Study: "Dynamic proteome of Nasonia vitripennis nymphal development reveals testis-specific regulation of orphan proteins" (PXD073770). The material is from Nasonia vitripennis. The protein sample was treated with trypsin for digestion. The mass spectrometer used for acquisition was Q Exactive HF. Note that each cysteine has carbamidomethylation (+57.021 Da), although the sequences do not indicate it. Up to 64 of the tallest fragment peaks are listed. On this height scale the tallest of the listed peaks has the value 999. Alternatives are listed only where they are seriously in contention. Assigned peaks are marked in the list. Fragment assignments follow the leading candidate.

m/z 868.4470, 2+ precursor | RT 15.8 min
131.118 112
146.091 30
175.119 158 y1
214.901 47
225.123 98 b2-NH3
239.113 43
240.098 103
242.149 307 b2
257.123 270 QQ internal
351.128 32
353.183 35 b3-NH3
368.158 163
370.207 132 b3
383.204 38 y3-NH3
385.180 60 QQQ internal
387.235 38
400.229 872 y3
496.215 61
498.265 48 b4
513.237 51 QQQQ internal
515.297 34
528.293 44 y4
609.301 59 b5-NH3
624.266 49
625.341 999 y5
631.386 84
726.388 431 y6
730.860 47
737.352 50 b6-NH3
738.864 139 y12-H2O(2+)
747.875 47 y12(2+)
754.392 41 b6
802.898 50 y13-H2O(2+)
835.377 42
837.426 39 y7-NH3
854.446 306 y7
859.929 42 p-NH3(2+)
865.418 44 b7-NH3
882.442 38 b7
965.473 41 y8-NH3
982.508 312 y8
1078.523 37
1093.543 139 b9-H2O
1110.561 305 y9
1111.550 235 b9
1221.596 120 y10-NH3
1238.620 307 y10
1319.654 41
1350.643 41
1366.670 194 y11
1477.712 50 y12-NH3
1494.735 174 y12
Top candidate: LQQQQQQQTPQPQR, probability 99%
PTMs: none
Chemical formula: C71H118N26O25
Matched intensity: 86%
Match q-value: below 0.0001
Neutral mass: 1734.879 Da